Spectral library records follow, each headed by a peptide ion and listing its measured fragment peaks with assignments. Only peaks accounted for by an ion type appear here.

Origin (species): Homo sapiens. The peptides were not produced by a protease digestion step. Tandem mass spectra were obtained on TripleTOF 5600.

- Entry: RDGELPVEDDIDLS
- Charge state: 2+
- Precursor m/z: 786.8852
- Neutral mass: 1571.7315
             m/z (Th)    Relative intensity            Annotation
             1126.495                 100.0                   b10
              571.284                 100.0                    b5
             1354.604                  98.3                   b12
              458.198                  54.4                    b4
              556.231                  29.6            int. PVEDD
              767.424                  28.5                    b7
              739.403                  26.8                    a7
              896.446                  26.2                    b8
             1011.476                  22.5                    b9
              677.812                  20.0                 b12++
             1336.569                  18.4               b12-H2O
             1572.736                  17.2                parent
             1109.472                  16.7               b10-NH3
             1239.553                  16.4                   b11
             1211.582                  16.1                   a11
              984.459                  15.0                y9-H2O
             1002.469                  13.4                    y9
              868.451                  12.5                    a8
              734.356                  12.4                 b13++
              430.211                   8.6                    a4
              329.149                   8.0                    b3
ID confidence: 0.90

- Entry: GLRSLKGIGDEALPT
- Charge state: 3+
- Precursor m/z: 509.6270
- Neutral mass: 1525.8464
             m/z (Th)    Relative intensity            Annotation
              655.884                 100.0                 b13++
              217.121                  99.4                    y2
             1310.764                  62.0                   b13
             1197.660                  45.4                   b12
              825.530                  36.4                    b8
             1000.567                  31.8                   y10
              527.328                  26.2                    b5
              499.337                  19.1                    a5
              599.346                  18.6                 b12++
             1292.722                  18.2               b13-H2O
              655.428                  15.4                    b6
              882.557                  14.0                    b9
              997.604                  13.4                   b10
              979.538                  13.4               b10-H2O
              397.207                  12.5                b4-NH3
              797.537                  12.0                    a8
              503.639                  10.2         parent-H2O+++
              373.140                   9.9             int. GDEA
              412.292                   9.5             int. LKGI
              712.439                   8.0                    b7
              414.242                   7.8                    b4
              627.324                   7.5                y6-H2O
ID confidence: 0.99

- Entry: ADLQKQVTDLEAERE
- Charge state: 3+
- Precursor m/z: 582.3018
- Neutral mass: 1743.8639
             m/z (Th)    Relative intensity            Annotation
              504.241                 100.0                    y4
              746.371                  61.9                    y6
              999.517                  55.6                    b9
              684.369                  50.4                    b6
              300.159                  49.7                    b3
             1317.679                  40.9                   y11
              667.350                  34.2                b6-NH3
              884.498                  33.6                    b8
              433.205                  32.6                    y3
              962.443                  31.7                    y8
              861.396                  29.9                    y7
              633.281                  27.5                    y5
              576.296                  26.9         parent-H2O+++
              982.510                  26.2                b9-NH3
              981.491                  23.4                b9-H2O
              783.443                  22.9                    b7
              866.494                  22.0                b8-H2O
             1597.829                  21.8                   b14
              843.387                  21.7                y7-H2O
              765.431                  20.5                b7-H2O
ID confidence: 0.99

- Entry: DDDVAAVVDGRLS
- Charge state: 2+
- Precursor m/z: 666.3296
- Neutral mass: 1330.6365
             m/z (Th)    Relative intensity            Annotation
              887.500                 100.0                    y9
              646.356                  55.7                    y6
              816.454                  50.3                    y8
              547.295                  48.2                    y5
              346.088                  48.0                    b3
              432.263                  43.7                    y4
              745.434                  40.1                    y7
              231.060                  28.6                    b2
              686.325                  14.0                    b7
              445.150                  12.9                    b4
              330.131                  12.0              int. DDV
              328.082                   9.9                b3-H2O
             1101.582                   9.6                   y11
              869.478                   8.9                y9-H2O
              286.144                   8.4              int. DVA
              569.226                   8.1                b6-H2O
              668.304                   7.6                b7-H2O
              203.068                   7.1                    a2
             1113.568                   6.4                   b11
              986.589                   6.2                   y10
              357.178                   6.0             int. DVAA
              785.386                   5.8                    b8
              516.196                   5.3                    b5
              219.143                   4.7                    y2
              358.209                   4.0                y3-NH3
ID confidence: 0.99